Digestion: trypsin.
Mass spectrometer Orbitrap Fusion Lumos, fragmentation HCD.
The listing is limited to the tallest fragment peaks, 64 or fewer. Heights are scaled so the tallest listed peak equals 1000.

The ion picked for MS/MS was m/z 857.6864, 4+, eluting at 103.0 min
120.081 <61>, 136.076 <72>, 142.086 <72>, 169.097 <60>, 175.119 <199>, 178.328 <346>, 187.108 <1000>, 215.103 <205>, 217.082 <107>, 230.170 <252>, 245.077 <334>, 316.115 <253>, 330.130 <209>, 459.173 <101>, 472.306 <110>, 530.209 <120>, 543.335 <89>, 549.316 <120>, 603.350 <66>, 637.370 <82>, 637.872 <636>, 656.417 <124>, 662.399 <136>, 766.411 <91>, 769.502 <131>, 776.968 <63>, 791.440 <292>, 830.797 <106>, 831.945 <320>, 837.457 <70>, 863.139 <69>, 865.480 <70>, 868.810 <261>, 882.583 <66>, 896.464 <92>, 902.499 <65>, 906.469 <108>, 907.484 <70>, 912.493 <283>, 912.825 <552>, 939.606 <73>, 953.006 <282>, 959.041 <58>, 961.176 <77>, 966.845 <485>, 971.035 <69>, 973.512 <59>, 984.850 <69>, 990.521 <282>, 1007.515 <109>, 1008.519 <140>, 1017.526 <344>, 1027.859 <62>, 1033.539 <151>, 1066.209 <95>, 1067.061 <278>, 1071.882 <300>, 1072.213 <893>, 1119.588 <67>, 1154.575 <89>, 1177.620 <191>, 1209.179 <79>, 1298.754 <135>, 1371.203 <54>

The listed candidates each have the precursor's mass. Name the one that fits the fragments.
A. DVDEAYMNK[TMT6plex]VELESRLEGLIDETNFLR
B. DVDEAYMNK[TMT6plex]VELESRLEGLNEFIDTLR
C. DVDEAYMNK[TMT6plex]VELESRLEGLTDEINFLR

DVDEAYMNK[TMT6plex]VELESRLEGLTDEINFLR (C).

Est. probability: 0.99
Assignments:
187.108 → a2
1072.213 → y25^3+i
912.825 → y21^3+i
966.845 → y22^3
1017.526 → y17^2
245.077 → int(DE)
831.945 → y14^2
1071.882 → y25^3
791.440 → y6
912.493 → y21^3
953.006 → y16^2
990.521 → y23^3
1067.061 → y18^2
868.810 → y20^3
316.115 → int(DEA)
230.170 → whole tag
330.130 → b3
215.103 → b2
175.119 → y1
1177.620 → y10
1033.539 → y24^3
1008.519 → y17-H2O^2
662.399 → y5
549.316 → y4
530.209 → b5
472.306 → int(NK[TMT6plex])
1007.515 → y8
906.469 → y7
217.082 → int(ES)
830.797 → y19^3
459.173 → b4
896.464 → y15^2
766.411 → int(YMNK[TMT6plex])
1154.575 → b18^2
136.076 → Y immonium
603.350 → int(MNK[TMT6plex])
120.081 → F immonium